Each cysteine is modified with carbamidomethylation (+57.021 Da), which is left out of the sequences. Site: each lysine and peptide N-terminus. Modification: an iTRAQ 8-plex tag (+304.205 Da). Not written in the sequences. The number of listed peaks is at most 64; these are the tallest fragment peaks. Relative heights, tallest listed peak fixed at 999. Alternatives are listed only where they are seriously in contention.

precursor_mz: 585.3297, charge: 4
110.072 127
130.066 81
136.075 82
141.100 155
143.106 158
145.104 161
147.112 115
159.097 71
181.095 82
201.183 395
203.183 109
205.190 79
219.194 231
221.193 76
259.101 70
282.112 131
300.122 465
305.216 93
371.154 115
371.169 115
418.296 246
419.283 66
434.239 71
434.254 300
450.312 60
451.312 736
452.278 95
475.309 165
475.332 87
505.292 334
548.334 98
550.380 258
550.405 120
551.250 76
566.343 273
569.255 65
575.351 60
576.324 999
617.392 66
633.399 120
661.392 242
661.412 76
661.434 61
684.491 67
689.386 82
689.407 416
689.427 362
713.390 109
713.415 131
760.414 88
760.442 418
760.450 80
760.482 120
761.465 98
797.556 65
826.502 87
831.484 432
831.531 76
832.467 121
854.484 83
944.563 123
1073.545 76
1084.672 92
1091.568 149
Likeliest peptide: EAALAAIPSDAPTIFDK
Probability: 99%
Modifications: only the fixed ones; Formula: C92[13C]14H172N24[15N]2O32; Calculated mass: 2337.3041 Da; Matched intensity: 39%; Precursor neutral mass: 2337.290 Da
Interpreted peaks: int. PSDA 371.15; b1 434.25; y1 451.31; b2 505.29; a3 548.33; y2 566.34; int. PSDAPT 569.26; b3 576.32; a4 661.41; b4 689.41; y3 713.42; b5 760.45; y4 826.50; b6 831.48; b7 944.56

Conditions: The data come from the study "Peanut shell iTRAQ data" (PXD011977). Biological source: Arachis hypogaea. Conditions of this sample: run type: fraction series; material: shell; extract: high-pH reversed-phase peptide fraction; itraq channels: mixed treatment conditions. The proteins underwent trypsin digestion. Instrument | TripleTOF 5600.